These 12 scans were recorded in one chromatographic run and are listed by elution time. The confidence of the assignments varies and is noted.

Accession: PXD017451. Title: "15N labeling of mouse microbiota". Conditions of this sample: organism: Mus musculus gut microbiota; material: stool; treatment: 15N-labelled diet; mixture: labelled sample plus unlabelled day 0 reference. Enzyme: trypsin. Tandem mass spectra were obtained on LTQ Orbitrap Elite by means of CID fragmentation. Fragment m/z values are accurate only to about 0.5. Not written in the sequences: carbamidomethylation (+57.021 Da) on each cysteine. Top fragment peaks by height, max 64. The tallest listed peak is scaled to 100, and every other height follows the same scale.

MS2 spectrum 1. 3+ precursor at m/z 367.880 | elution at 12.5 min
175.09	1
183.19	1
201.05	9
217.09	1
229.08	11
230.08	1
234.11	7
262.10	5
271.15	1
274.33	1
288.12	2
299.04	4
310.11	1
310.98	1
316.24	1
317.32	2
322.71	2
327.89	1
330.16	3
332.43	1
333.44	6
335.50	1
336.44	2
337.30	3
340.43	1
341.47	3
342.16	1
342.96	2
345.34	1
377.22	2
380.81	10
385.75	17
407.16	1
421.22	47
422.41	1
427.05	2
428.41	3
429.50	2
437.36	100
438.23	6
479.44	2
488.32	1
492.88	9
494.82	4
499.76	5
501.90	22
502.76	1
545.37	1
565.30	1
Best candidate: VELSKEQIR (50%); VEISKEQIR (50%)
Mass alone cannot separate the I and L versions.
Neutral mass: 1100.618 Da
Assigned peaks for the first candidate:
175.09	1	?
183.19	1	?
201.05	9	a2
217.09	1	?
229.08	11	b2
230.08	1	?
234.11	7	?
262.10	5	?
271.15	1	?
274.33	1	?
288.12	2	?
299.04	4	?
310.11	1	?
310.98	1	?
316.24	1	?
317.32	2	?
322.71	2	?
327.89	1	?
330.16	3	?
332.43	1	?
333.44	6	?
335.50	1	?
336.44	2	?
337.30	3	y5++
340.43	1	?
341.47	3	?
342.16	1	?
342.96	2	?
345.34	1	?
377.22	2	?
380.81	10	y6++
385.75	17	?
407.16	1	?
421.22	47	?
422.41	1	?
427.05	2	?
428.41	3	?
429.50	2	?
437.36	100	y7++
438.23	6	?
479.44	2	?
488.32	1	?
492.88	9	y8-H2O++
494.82	4	?
499.76	5	?
501.90	22	y8++
502.76	1	?
545.37	1	?
565.30	1	?

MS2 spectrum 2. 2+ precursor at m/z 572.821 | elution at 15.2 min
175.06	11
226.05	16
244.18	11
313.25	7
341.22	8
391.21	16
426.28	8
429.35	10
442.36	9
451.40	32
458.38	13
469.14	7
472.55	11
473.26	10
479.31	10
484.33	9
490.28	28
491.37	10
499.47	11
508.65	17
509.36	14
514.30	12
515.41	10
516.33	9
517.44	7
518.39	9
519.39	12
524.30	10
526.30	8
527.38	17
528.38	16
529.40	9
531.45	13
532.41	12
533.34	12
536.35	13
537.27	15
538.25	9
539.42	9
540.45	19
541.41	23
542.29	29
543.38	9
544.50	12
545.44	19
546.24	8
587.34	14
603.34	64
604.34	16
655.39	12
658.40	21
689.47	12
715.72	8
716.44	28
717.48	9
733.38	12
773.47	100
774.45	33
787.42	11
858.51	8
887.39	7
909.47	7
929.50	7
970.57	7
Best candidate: GADKGILVTDR (99%)
Neutral mass: 1143.627 Da
Specificity: one end was not made by the enzyme
Assigned peaks:
175.06	11	y1
226.05	16	b3-H2O
244.18	11	b3
313.25	7	?
341.22	8	?
391.21	16	y3
426.28	8	?
429.35	10	b5
442.36	9	?
451.40	32	y8++
458.38	13	?
469.14	7	?
472.55	11	?
473.26	10	y4-NH3
479.31	10	?
484.33	9	?
490.28	28	y4
491.37	10	y4 iso1
499.47	11	?
508.65	17	?
509.36	14	?
514.30	12	?
515.41	10	?
516.33	9	?
517.44	7	?
518.39	9	?
519.39	12	?
524.30	10	b6-H2O
526.30	8	?
527.38	17	?
528.38	16	?
529.40	9	?
531.45	13	?
532.41	12	?
533.34	12	?
536.35	13	?
537.27	15	?
538.25	9	?
539.42	9	?
540.45	19	?
541.41	23	?
542.29	29	b6
543.38	9	b6 iso1
544.50	12	y10++
545.44	19	?
546.24	8	?
587.34	14	?
603.34	64	y5
604.34	16	y5 iso1
655.39	12	b7
658.40	21	?
689.47	12	?
715.72	8	?
716.44	28	y6
717.48	9	y6 iso1
733.38	12	?
773.47	100	y7
774.45	33	y7 iso1
787.42	11	?
858.51	8	?
887.39	7	?
909.47	7	?
929.50	7	?
970.57	7	b10

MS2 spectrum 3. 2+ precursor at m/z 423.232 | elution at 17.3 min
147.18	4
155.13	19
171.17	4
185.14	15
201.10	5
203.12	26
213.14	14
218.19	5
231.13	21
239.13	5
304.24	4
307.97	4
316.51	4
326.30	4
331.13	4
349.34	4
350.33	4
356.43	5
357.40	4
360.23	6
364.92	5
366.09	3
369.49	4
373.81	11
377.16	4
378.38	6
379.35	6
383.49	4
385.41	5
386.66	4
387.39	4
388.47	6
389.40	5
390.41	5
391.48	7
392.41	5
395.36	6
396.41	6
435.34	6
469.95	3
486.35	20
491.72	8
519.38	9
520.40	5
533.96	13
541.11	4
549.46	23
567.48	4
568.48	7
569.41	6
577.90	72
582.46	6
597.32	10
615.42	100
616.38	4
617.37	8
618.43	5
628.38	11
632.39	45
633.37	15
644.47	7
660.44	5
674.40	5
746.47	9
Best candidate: VMETRPL (99%)
Neutral mass: 844.449 Da
Specificity: one end was not made by the enzyme
Assigned peaks:
147.18	4	?
155.13	19	?
171.17	4	?
185.14	15	?
201.10	5	?
203.12	26	a2
213.14	14	b2-H2O
218.19	5	?
231.13	21	b2
239.13	5	?
304.24	4	?
307.97	4	?
316.51	4	?
326.30	4	?
331.13	4	?
349.34	4	?
350.33	4	?
356.43	5	?
357.40	4	?
360.23	6	b3
364.92	5	?
366.09	3	?
369.49	4	?
373.81	11	y6++
377.16	4	?
378.38	6	?
379.35	6	?
383.49	4	?
385.41	5	y3
386.66	4	?
387.39	4	?
388.47	6	?
389.40	5	?
390.41	5	?
391.48	7	?
392.41	5	?
395.36	6	?
396.41	6	?
435.34	6	?
469.95	3	?
486.35	20	y4
491.72	8	?
519.38	9	?
520.40	5	?
533.96	13	?
541.11	4	?
549.46	23	?
567.48	4	?
568.48	7	?
569.41	6	?
577.90	72	?
582.46	6	?
597.32	10	y5-H2O
615.42	100	y5
616.38	4	y5 iso1
617.37	8	b5
618.43	5	?
628.38	11	?
632.39	45	?
633.37	15	?
644.47	7	?
660.44	5	?
674.40	5	?
746.47	9	y6

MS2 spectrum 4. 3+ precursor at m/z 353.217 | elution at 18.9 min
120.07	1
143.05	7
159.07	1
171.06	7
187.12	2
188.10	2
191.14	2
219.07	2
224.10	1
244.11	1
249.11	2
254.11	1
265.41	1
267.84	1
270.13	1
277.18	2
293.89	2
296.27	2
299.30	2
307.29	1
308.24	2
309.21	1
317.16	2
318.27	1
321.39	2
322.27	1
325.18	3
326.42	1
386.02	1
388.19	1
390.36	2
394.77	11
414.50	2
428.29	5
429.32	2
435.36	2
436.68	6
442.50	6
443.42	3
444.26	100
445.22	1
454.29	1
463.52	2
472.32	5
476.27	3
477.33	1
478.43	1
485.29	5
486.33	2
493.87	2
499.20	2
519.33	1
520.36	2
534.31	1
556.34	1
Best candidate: AVVSN[+0.9840]GIIKR (95%)
Neutral mass: 1056.629 Da
Assigned peaks:
120.07	1	?
143.05	7	?
159.07	1	?
171.06	7	b2
187.12	2	?
188.10	2	?
191.14	2	?
219.07	2	?
224.10	1	?
244.11	1	?
249.11	2	?
254.11	1	?
265.41	1	?
267.84	1	?
270.13	1	?
277.18	2	?
293.89	2	?
296.27	2	?
299.30	2	?
307.29	1	?
308.24	2	?
309.21	1	?
317.16	2	?
318.27	1	?
321.39	2	?
322.27	1	?
325.18	3	?
326.42	1	?
386.02	1	?
388.19	1	?
390.36	2	?
394.77	11	y7++
414.50	2	?
428.29	5	?
429.32	2	?
435.36	2	?
436.68	6	?
442.50	6	b9++
443.42	3	?
444.26	100	y8++
445.22	1	?
454.29	1	?
463.52	2	?
472.32	5	b5
476.27	3	?
477.33	1	?
478.43	1	?
485.29	5	?
486.33	2	?
493.87	2	y9++
499.20	2	?
519.33	1	?
520.36	2	?
534.31	1	?
556.34	1	?

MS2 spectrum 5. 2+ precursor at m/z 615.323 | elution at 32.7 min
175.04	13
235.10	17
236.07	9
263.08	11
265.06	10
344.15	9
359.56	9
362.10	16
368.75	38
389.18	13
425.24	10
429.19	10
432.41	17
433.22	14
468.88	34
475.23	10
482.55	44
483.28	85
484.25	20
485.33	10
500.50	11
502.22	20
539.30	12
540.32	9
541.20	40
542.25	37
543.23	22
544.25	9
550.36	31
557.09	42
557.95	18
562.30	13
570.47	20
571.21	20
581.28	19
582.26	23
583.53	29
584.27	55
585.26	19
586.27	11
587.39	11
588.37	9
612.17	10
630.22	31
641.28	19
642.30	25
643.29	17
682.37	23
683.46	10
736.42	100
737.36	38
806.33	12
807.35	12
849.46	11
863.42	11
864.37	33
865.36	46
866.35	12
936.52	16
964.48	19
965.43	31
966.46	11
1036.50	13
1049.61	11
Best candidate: EYSIHPIVDR selected as M+1 (99%)
Neutral mass: 1228.631 Da (M+1 peak)
Assigned peaks:
175.04	13	y1
235.10	17	?
236.07	9	?
263.08	11	?
265.06	10	a2
344.15	9	?
359.56	9	?
362.10	16	b3-H2O
368.75	38	y6++
389.18	13	y3
425.24	10	y7++
429.19	10	?
432.41	17	?
433.22	14	?
468.88	34	y8++
475.23	10	b4-H2O
482.55	44	?
483.28	85	?
484.25	20	?
485.33	10	?
500.50	11	?
502.22	20	y4
539.30	12	?
540.32	9	?
541.20	40	?
542.25	37	?
543.23	22	?
544.25	9	?
550.36	31	y9++
557.09	42	?
557.95	18	?
562.30	13	?
570.47	20	?
571.21	20	?
581.28	19	y5-H2O
582.26	23	y5-NH3
583.53	29	?
584.27	55	?
585.26	19	?
586.27	11	?
587.39	11	?
588.37	9	?
612.17	10	b5-H2O
630.22	31	b5
641.28	19	?
642.30	25	?
643.29	17	?
682.37	23	?
683.46	10	?
736.42	100	y6
737.36	38	y6 iso1
806.33	12	?
807.35	12	?
849.46	11	y7
863.42	11	?
864.37	33	?
865.36	46	?
866.35	12	?
936.52	16	y8
964.48	19	?
965.43	31	?
966.46	11	?
1036.50	13	b9-H2O
1049.61	11	?

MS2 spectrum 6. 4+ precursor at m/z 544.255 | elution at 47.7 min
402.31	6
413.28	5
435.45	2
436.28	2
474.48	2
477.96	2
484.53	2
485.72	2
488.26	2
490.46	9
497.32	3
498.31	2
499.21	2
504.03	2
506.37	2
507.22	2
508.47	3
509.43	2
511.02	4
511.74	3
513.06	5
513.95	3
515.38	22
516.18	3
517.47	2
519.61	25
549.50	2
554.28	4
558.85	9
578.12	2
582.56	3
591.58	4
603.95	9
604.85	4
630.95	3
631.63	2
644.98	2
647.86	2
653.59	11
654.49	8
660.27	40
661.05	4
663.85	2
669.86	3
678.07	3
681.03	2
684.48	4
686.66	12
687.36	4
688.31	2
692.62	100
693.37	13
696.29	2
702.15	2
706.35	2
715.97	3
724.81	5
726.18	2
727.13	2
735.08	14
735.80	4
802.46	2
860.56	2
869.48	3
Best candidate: VPSGTTYYVVNPDNNENLR with a sodium ion in place of a proton (+21.982 Da); the site is not settled (40%); none of these (60%)
Neutral mass: 2172.991 Da
Assigned peaks:
402.31	6	y3
413.28	5	?
435.45	2	?
436.28	2	?
474.48	2	?
477.96	2	?
484.53	2	?
485.72	2	?
488.26	2	?
490.46	9	?
497.32	3	?
498.31	2	?
499.21	2	?
504.03	2	?
506.37	2	?
507.22	2	?
508.47	3	?
509.43	2	?
511.02	4	?
511.74	3	?
513.06	5	?
513.95	3	?
515.38	22	a6
516.18	3	?
517.47	2	?
519.61	25	?
549.50	2	?
554.28	4	?
558.85	9	?
578.12	2	?
582.56	3	?
591.58	4	?
603.95	9	y10++
604.85	4	?
630.95	3	?
631.63	2	?
644.98	2	?
647.86	2	?
653.59	11	y11++
654.49	8	?
660.27	40	?
661.05	4	?
663.85	2	?
669.86	3	?
678.07	3	?
681.03	2	?
684.48	4	?
686.66	12	?
687.36	4	?
688.31	2	?
692.62	100	?
693.37	13	?
696.29	2	?
702.15	2	?
706.35	2	b7
715.97	3	?
724.81	5	?
726.18	2	?
727.13	2	?
735.08	14	y12++
735.80	4	?
802.46	2	?
860.56	2	?
869.48	3	b8

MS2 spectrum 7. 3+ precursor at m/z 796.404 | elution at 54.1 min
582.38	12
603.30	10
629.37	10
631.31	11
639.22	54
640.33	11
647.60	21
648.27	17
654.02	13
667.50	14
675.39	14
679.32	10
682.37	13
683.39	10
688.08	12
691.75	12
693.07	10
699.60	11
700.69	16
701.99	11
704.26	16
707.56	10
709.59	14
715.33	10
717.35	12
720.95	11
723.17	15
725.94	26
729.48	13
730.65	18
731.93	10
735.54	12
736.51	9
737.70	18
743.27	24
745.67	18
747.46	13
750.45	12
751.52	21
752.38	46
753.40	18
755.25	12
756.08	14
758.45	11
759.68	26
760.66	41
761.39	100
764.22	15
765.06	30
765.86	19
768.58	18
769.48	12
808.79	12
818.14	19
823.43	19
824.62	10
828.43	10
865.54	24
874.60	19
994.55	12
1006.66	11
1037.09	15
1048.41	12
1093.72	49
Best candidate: TVIDSPHALATNDDLALGSAYNK selected as M+1 (90%)
Neutral mass: 2386.190 Da (M+1 peak)
Assigned peaks:
582.38	12	y5
603.30	10	?
629.37	10	?
631.31	11	?
639.22	54	y6
640.33	11	y6 iso1
647.60	21	?
648.27	17	?
654.02	13	?
667.50	14	?
675.39	14	?
679.32	10	?
682.37	13	?
683.39	10	?
688.08	12	?
691.75	12	?
693.07	10	?
699.60	11	?
700.69	16	?
701.99	11	?
704.26	16	?
707.56	10	?
709.59	14	?
715.33	10	?
717.35	12	?
720.95	11	?
723.17	15	?
725.94	26	b14++
729.48	13	?
730.65	18	?
731.93	10	?
735.54	12	?
736.51	9	?
737.70	18	?
743.27	24	?
745.67	18	?
747.46	13	?
750.45	12	b7
751.52	21	?
752.38	46	y7
753.40	18	y7 iso1
755.25	12	?
756.08	14	?
758.45	11	?
759.68	26	?
760.66	41	?
761.39	100	?
764.22	15	?
765.06	30	?
765.86	19	?
768.58	18	?
769.48	12	?
808.79	12	?
818.14	19	b16++
823.43	19	y8
824.62	10	y8 iso1
828.43	10	?
865.54	24	?
874.60	19	b17++
994.55	12	?
1006.66	11	?
1037.09	15	y20++
1048.41	12	?
1093.72	49	y21++

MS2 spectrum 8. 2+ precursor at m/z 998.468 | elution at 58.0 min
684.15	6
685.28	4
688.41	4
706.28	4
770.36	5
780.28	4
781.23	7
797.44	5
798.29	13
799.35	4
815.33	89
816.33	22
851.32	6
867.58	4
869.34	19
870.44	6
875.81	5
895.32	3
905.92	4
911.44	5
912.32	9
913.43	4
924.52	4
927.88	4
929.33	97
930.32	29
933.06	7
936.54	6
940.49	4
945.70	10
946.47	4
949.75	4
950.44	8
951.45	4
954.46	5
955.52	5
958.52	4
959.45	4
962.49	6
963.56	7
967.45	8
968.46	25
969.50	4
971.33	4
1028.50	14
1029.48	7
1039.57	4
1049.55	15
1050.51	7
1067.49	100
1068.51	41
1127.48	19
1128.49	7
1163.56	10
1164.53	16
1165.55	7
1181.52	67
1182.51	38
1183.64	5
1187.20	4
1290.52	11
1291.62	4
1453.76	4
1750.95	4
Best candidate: VPSGTTYYVVNPDNNENL (90%)
Neutral mass: 1994.921 Da
Specificity: one end was not made by the enzyme
Assigned peaks:
684.15	6	?
685.28	4	?
688.41	4	b7-H2O
706.28	4	b7
770.36	5	?
780.28	4	?
781.23	7	?
797.44	5	?
798.29	13	y7-NH3
799.35	4	y7-NH3 iso1
815.33	89	y7
816.33	22	y7 iso1
851.32	6	b8-H2O
867.58	4	?
869.34	19	b8
870.44	6	b8 iso1
875.81	5	?
895.32	3	?
905.92	4	?
911.44	5	y8-H2O
912.32	9	y8-NH3
913.43	4	y8-NH3 iso1
924.52	4	?
927.88	4	?
929.33	97	y8
930.32	29	y8 iso1
933.06	7	?
936.54	6	?
940.49	4	?
945.70	10	?
946.47	4	?
949.75	4	?
950.44	8	b9-H2O
951.45	4	b9-H2O iso1
954.46	5	?
955.52	5	?
958.52	4	?
959.45	4	?
962.49	6	?
963.56	7	?
967.45	8	?
968.46	25	b9
969.50	4	b9 iso1
971.33	4	?
1028.50	14	y9
1029.48	7	y9 iso1
1039.57	4	a10
1049.55	15	b10-H2O
1050.51	7	b10-H2O iso1
1067.49	100	b10
1068.51	41	b10 iso1
1127.48	19	y10
1128.49	7	y10 iso1
1163.56	10	b11-H2O
1164.53	16	b11-NH3
1165.55	7	b11-NH3 iso1
1181.52	67	b11
1182.51	38	b11 iso1
1183.64	5	?
1187.20	4	?
1290.52	11	y11
1291.62	4	y11 iso1
1453.76	4	?
1750.95	4	?

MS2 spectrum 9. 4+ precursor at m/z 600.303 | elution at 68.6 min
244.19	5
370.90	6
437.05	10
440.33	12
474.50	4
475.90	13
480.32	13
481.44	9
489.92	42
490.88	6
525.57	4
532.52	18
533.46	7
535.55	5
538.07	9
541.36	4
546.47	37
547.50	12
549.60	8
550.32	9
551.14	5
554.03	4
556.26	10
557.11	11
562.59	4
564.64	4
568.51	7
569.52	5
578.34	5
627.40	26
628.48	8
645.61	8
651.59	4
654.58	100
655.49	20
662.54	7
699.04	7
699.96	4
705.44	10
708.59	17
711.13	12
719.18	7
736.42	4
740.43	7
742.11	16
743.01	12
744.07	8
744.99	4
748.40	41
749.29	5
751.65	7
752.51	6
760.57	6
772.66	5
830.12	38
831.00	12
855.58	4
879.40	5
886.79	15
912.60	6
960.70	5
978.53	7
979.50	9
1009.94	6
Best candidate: GVEEGQEQVIPINAGDLFVHPK with a sodium ion in place of a proton (+21.982 Da); the site is not settled (90%)
Neutral mass: 2397.183 Da
Assigned peaks:
244.19	5	y2
370.90	6	?
437.05	10	b4
440.33	12	b8++
474.50	4	?
475.90	13	?
480.32	13	y4
481.44	9	?
489.92	42	b9++
490.88	6	?
525.57	4	?
532.52	18	?
533.46	7	?
535.55	5	?
538.07	9	?
541.36	4	?
546.47	37	b10++
547.50	12	?
549.60	8	y10++
550.32	9	y15+++
551.14	5	?
554.03	4	?
556.26	10	?
557.11	11	?
562.59	4	?
564.64	4	?
568.51	7	?
569.52	5	?
578.34	5	?
627.40	26	y5
628.48	8	y5 iso1
645.61	8	?
651.59	4	b12++
654.58	100	y12++
655.49	20	?
662.54	7	?
699.04	7	?
699.96	4	?
705.44	10	?
708.59	17	b13++
711.13	12	y13++
719.18	7	?
736.42	4	?
740.43	7	y6
742.11	16	?
743.01	12	?
744.07	8	?
744.99	4	?
748.40	41	y20+++
749.29	5	?
751.65	7	?
752.51	6	?
760.57	6	y14++
772.66	5	?
830.12	38	b16++
831.00	12	?
855.58	4	y7
879.40	5	b8
886.79	15	b17++
912.60	6	y8
960.70	5	?
978.53	7	b9
979.50	9	?
1009.94	6	?

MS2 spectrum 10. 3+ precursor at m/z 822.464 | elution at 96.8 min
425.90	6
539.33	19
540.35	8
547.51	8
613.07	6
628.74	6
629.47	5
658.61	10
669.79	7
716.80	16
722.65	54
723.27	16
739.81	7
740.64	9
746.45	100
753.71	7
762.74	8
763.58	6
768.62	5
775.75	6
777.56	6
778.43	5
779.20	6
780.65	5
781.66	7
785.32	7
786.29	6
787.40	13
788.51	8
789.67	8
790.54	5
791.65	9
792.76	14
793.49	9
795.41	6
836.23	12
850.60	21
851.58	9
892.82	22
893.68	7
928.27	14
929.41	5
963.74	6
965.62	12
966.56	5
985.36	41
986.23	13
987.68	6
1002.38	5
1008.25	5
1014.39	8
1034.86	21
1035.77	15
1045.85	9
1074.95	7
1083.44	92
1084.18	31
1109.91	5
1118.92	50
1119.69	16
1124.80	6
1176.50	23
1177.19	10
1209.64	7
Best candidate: IDAPVNAIFWIMKDPTIPPVVK selected as M+1 (65%); IDAPVN[+0.9840]AIFWIMKDPTIPPVVK (35%)
The 1 Da shift has two readings: isotope or deamidation.
Neutral mass: 2464.370 Da (M+1 peak)
Assigned peaks for the first candidate:
425.90	6	?
539.33	19	y5
540.35	8	y5 iso1
547.51	8	?
613.07	6	?
628.74	6	?
629.47	5	?
658.61	10	?
669.79	7	?
716.80	16	?
722.65	54	y19+++
723.27	16	?
739.81	7	?
740.64	9	?
746.45	100	y20+++
753.71	7	?
762.74	8	y13++
763.58	6	?
768.62	5	?
775.75	6	?
777.56	6	?
778.43	5	?
779.20	6	?
780.65	5	?
781.66	7	?
785.32	7	?
786.29	6	?
787.40	13	?
788.51	8	?
789.67	8	?
790.54	5	?
791.65	9	?
792.76	14	?
793.49	9	?
795.41	6	?
836.23	12	y14++
850.60	21	y8
851.58	9	y8 iso1
892.82	22	y15++
893.68	7	?
928.27	14	y16++
929.41	5	?
963.74	6	b17++
965.62	12	y9
966.56	5	y9 iso1
985.36	41	y17++
986.23	13	?
987.68	6	?
1002.38	5	?
1008.25	5	?
1014.39	8	?
1034.86	21	y18++
1035.77	15	?
1045.85	9	?
1074.95	7	?
1083.44	92	y19++
1084.18	31	?
1109.91	5	?
1118.92	50	y20++
1119.69	16	?
1124.80	6	?
1176.50	23	y21++
1177.19	10	?
1209.64	7	?

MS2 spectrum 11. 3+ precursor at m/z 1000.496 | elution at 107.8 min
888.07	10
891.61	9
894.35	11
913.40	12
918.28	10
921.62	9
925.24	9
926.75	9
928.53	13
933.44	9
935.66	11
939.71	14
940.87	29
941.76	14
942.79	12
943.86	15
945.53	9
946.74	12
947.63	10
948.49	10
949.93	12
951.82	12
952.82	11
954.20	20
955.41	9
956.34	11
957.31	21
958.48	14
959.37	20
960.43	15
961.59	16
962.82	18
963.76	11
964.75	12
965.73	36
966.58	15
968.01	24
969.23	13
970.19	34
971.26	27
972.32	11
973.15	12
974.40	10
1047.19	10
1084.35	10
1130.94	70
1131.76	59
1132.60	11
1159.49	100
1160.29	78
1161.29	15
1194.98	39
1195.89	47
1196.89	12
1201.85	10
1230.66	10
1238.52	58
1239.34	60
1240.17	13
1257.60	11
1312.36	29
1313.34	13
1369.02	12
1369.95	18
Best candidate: VYNFSAGPAVLPEEVLKEAADEMLDYK selected as M+1 (55%); none of these (45%)
Neutral mass: 2998.466 Da (M+1 peak)
Assigned peaks:
888.07	10	?
891.61	9	?
894.35	11	?
913.40	12	y7
918.28	10	?
921.62	9	?
925.24	9	?
926.75	9	?
928.53	13	?
933.44	9	?
935.66	11	?
939.71	14	?
940.87	29	?
941.76	14	?
942.79	12	?
943.86	15	?
945.53	9	?
946.74	12	?
947.63	10	?
948.49	10	?
949.93	12	?
951.82	12	?
952.82	11	?
954.20	20	?
955.41	9	?
956.34	11	?
957.31	21	?
958.48	14	?
959.37	20	?
960.43	15	?
961.59	16	?
962.82	18	?
963.76	11	?
964.75	12	?
965.73	36	?
966.58	15	?
968.01	24	?
969.23	13	?
970.19	34	?
971.26	27	?
972.32	11	?
973.15	12	?
974.40	10	?
1047.19	10	?
1084.35	10	?
1130.94	70	y20++
1131.76	59	?
1132.60	11	?
1159.49	100	y21++
1160.29	78	?
1161.29	15	?
1194.98	39	y22++
1195.89	47	?
1196.89	12	?
1201.85	10	?
1230.66	10	?
1238.52	58	y23++
1239.34	60	?
1240.17	13	?
1257.60	11	?
1312.36	29	?
1313.34	13	?
1369.02	12	?
1369.95	18	?

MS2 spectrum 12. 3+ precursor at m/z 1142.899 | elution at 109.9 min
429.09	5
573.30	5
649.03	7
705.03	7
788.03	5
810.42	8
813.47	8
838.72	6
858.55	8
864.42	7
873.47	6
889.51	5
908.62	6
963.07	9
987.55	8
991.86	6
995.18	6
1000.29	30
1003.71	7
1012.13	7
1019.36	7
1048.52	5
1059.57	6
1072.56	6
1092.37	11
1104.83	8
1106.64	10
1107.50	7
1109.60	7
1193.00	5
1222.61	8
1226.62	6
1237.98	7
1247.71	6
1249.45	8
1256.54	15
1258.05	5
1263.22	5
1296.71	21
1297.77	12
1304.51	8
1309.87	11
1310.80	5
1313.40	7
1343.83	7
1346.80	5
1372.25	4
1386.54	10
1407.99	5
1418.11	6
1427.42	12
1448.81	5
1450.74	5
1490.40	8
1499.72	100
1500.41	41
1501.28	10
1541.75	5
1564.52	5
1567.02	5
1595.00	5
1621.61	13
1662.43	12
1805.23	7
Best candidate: NANEPEFLQTVEEVLSSLEPVINAHPEYEK selected as M+1 (55%); NANEPEFLQ[+0.9840]TVEEVLSSLEPVINAHPEYEK (25%); none of these (20%)
The 1 Da shift has two readings: isotope or deamidation.
Neutral mass: 3425.675 Da (M+1 peak)
Assigned peaks for the first candidate:
429.09	5	b4
573.30	5	?
649.03	7	y11++
705.03	7	?
788.03	5	?
810.42	8	?
813.47	8	y14++
838.72	6	?
858.55	8	?
864.42	7	?
873.47	6	y7
889.51	5	?
908.62	6	?
963.07	9	y17++
987.55	8	y8
991.86	6	?
995.18	6	?
1000.29	30	y26+++
1003.71	7	?
1012.13	7	?
1019.36	7	?
1048.52	5	?
1059.57	6	?
1072.56	6	?
1092.37	11	y19++
1104.83	8	?
1106.64	10	?
1107.50	7	?
1109.60	7	?
1193.00	5	?
1222.61	8	?
1226.62	6	b11-NH3
1237.98	7	?
1247.71	6	?
1249.45	8	?
1256.54	15	y22++
1258.05	5	?
1263.22	5	?
1296.71	21	y11
1297.77	12	y11 iso1
1304.51	8	y23-NH3++ or b24-NH3++
1309.87	11	?
1310.80	5	?
1313.40	7	?
1343.83	7	?
1346.80	5	?
1372.25	4	b25-H2O++
1386.54	10	y24++
1407.99	5	?
1418.11	6	?
1427.42	12	?
1448.81	5	?
1450.74	5	y25++
1490.40	8	y26-H2O++
1499.72	100	y26++
1500.41	41	?
1501.28	10	?
1541.75	5	?
1564.52	5	?
1567.02	5	?
1595.00	5	?
1621.61	13	?
1662.43	12	?
1805.23	7	?